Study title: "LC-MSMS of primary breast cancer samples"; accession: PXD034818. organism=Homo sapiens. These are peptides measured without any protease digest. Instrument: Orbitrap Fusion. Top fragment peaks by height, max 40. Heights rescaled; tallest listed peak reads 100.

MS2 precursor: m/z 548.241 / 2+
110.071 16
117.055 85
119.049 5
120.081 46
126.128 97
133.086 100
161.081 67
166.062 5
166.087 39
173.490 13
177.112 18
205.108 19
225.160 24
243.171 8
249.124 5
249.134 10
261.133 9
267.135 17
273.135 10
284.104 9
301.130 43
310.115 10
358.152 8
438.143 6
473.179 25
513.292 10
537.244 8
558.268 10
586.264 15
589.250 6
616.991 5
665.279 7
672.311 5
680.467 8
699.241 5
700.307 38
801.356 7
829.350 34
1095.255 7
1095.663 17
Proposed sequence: YHGDLNETF - very strong, 99%
Molecular formula: C49H66N12O17; Backbone bonds with an ion: 7 of 8; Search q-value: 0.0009; Protein's organism: Homo sapiens; Neutral mass: 1094.467 Da; Stretches of unproven order: Y1-H2
Peaks accounted for: 120.081 is imm(F), 301.130 is b2, 166.087 is y1, 700.307 is b6, 829.350 is b7, 473.179 is b4, 267.135 is y2, 110.071 is imm(H), 586.264 is b5, 310.115 is int. HGD, 558.268 is a5, 273.135 is a2, 358.152 is b3, 801.356 is a7, 249.124 is y2-H2O, 672.311 is a6